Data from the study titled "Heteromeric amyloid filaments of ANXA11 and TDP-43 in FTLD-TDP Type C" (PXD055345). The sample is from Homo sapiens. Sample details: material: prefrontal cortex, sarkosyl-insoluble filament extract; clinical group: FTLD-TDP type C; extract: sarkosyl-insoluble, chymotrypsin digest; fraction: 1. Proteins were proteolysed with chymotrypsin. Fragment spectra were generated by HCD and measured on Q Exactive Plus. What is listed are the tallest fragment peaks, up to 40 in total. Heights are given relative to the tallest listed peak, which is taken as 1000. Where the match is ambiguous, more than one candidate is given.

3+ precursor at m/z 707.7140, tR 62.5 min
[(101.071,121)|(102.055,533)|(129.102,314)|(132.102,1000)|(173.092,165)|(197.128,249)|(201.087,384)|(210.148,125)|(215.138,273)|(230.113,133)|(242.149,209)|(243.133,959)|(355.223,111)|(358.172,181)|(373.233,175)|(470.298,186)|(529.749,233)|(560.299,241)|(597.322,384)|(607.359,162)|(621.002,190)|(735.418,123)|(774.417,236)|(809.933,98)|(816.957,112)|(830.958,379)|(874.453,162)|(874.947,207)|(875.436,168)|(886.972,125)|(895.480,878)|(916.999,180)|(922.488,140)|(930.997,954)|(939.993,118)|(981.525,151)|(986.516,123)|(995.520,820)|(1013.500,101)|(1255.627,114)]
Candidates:
1. IEKVHQLETQNRALEAEL, 0.99
Explained intensity: 70%
Species: Homo sapiens
Observed mass: 2120.120 Da
Annotation: 101.071: imm Q, 102.055: imm E, 132.102: y1, 173.092: int EA-CO, 201.087: int EA, 215.138: a2, 230.113: int TQ, 242.149: int QL, 243.133: b2, 470.298: b4, 607.359: b5, 735.418: b6, 774.417: b13^2, 830.958: b14^2, 886.972: b15-NH3^2, 895.480: b15^2, 922.488: b16-NH3^2, 930.997: b16^2, 986.516: b17-H2O^2, 995.520: b17^2, 1255.627: y11-H2O